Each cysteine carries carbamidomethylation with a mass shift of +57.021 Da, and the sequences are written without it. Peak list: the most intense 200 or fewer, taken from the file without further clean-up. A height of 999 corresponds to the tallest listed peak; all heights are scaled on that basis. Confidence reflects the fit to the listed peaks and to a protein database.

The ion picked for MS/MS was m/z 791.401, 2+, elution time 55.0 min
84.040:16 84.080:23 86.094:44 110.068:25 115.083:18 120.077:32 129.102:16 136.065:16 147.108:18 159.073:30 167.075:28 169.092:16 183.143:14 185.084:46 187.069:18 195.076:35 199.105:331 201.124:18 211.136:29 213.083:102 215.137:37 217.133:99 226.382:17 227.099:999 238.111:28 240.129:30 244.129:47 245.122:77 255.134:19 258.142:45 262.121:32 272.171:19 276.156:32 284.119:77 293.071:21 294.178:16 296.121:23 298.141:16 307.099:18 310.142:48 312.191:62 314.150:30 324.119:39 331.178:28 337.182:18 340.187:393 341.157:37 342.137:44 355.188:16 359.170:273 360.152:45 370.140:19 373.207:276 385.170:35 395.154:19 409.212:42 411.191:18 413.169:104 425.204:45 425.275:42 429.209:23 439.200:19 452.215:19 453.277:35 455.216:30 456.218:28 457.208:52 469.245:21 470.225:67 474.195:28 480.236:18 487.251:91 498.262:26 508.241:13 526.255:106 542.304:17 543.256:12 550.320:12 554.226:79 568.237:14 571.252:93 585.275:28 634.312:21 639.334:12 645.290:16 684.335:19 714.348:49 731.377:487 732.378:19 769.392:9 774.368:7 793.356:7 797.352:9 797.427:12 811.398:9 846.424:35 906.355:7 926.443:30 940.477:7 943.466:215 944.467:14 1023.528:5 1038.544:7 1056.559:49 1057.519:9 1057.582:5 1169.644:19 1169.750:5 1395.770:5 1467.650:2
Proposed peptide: DAPEIIPDPFNPEK
P(correct): 99%
Other contenders: none in contention
PTMs: none; Molecular formula: C72H108N16O24; Calculated monoisotopic mass: 1580.7722 Da; Cleavages seen: 12 of 13
Assigned peaks:
147.108 → y(1)+
276.156 → y(2)+
373.207 → y(3)+
487.251 → y(4)+
634.312 → y(5)+
731.377 → y(6)+
846.424 → y(7)+
943.466 → y(8)+
1056.559 → y(9)+
1169.644 → y(10)+
1395.770 → y(12)+
187.069 → b(2)+
284.119 → b(3)+
413.169 → b(4)+
526.255 → b(5)+
639.334 → b(6)+
129.102 → y(1)-H2O+
258.142 → y(2)-H2O+
355.188 → y(3)-H2O+
469.245 → y(4)-H2O+
470.225 → y(4)-NH3+
714.348 → y(6)-NH3+
926.443 → y(8)-NH3+
1038.544 → y(9)-H2O+
395.154 → b(4)-H2O+
508.241 → b(5)-H2O+
159.073 → a(2)+
385.170 → a(4)+
498.262 → a(5)+
298.141 → APE internal
310.142 → PDP internal
340.187 → PEI internal
359.170 → PFN internal
360.152 → DPF internal
453.277 → PEII internal
457.208 → PDPF internal
474.195 → DPFN internal
550.320 → PEIIP internal
571.252 → PDPFN internal
585.275 → PFNPE internal
84.080 → Imm-K-NH3
86.094 → Imm-L/I
732.378 → y(6)+ M+1
944.467 → y(8)+ M+1

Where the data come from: Digestion: trypsin.